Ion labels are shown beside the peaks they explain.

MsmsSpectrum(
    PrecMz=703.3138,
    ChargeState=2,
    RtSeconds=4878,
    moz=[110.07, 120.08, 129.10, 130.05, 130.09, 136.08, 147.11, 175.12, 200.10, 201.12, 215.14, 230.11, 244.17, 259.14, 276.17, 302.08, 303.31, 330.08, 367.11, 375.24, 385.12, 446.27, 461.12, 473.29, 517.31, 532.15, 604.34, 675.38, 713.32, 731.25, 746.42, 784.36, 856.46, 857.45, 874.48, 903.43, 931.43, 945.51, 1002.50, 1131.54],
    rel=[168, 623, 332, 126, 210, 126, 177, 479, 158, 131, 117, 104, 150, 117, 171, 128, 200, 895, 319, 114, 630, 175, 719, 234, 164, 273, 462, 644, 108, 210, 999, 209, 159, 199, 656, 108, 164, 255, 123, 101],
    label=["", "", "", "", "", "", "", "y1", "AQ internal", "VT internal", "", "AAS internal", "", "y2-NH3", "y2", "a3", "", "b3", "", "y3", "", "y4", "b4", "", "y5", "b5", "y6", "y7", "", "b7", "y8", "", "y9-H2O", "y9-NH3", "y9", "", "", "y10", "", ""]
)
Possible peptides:
1. C(pyrocam)GEMAQAASAAVTR, more likely than not

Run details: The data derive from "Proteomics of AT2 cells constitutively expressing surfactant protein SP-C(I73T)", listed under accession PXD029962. The origin of the sample is Mus musculus. AT2 cells isolated, proteins extracted by MPLEx, reduced, alkylated, trypsin digested, C18 desalted; nanoLC (70 cm C18) on Q Exactive HF-X, data-dependent HCD, label-free. Experimental condition: strain: C57BL/6J; material: isolated lung alveolar type 2 cells; genotype: wild type (WT/CreERT). The proteins had been digested by trypsin. The technique used to fragment the peptides was HCD.